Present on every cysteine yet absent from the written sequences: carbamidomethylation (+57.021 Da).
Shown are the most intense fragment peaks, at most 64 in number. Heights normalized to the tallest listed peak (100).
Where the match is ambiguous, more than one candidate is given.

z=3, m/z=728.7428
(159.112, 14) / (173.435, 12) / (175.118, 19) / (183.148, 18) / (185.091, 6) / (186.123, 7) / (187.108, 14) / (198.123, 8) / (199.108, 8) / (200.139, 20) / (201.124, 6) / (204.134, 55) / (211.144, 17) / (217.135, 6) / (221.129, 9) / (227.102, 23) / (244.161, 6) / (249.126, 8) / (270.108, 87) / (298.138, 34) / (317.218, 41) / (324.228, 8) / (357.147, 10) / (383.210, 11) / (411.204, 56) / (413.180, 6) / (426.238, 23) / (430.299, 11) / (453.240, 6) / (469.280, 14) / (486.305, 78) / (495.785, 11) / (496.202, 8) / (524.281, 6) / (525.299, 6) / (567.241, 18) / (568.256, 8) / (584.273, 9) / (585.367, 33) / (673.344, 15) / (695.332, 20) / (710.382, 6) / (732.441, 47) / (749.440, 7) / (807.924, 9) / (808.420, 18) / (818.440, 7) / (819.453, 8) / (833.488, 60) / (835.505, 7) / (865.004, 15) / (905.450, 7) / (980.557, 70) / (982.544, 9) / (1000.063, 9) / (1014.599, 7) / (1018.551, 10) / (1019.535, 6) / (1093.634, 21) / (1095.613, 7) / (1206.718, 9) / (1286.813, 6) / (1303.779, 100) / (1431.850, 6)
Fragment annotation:
* 175.118 = y1 +R
* 486.305 = y4 +PTL
* 585.367 = y5 +V
* 732.441 = y6 +F
* 833.488 = y7 +T
* 980.557 = y8 +F
* 1093.634 = y9 +I
* 1206.718 = y10 +L
* 1303.779 = y11 +P
* 1431.850 = y12 +K
* 865.004 = y15²⁺ +PEA
* 187.108 = b2 +VS
* 186.123 = y3-H2O²⁺
* 469.280 = y4-NH3
* 159.112 = a2
* 183.148 = internal PL-CO
* 185.091 = internal SP
* 199.108 = internal PT
* 200.139 = internal AK
* 211.144 = internal PL
* 227.102 = internal PE
* 270.108 = internal PGD
* 298.138 = internal PEA
* 324.228 = internal PLI
* 426.238 = internal PEAK
* 496.202 = internal PGDPE
* 567.241 = internal PGDPEA
Leading candidate: VSPGDPEAKPLIFTFVPTLR 0.99
PTMs: none
Molecular formula: C103H162N24O28
Calculated mass: 2183.1990 Da
Backbone bonds with an ion: 12 of 19
Taxon: Mus musculus
Measured neutral mass: 2183.207 Da

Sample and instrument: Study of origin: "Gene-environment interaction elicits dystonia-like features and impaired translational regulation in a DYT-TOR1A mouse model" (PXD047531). Sample source (organism): Mus musculus. Recorded for this sample: material: cerebral cortex; treatment: naive (no nerve injury); fraction: 5. Peptides were generated by digestion with trypsin. Fragmentation by HCD; spectra measured on Orbitrap Fusion.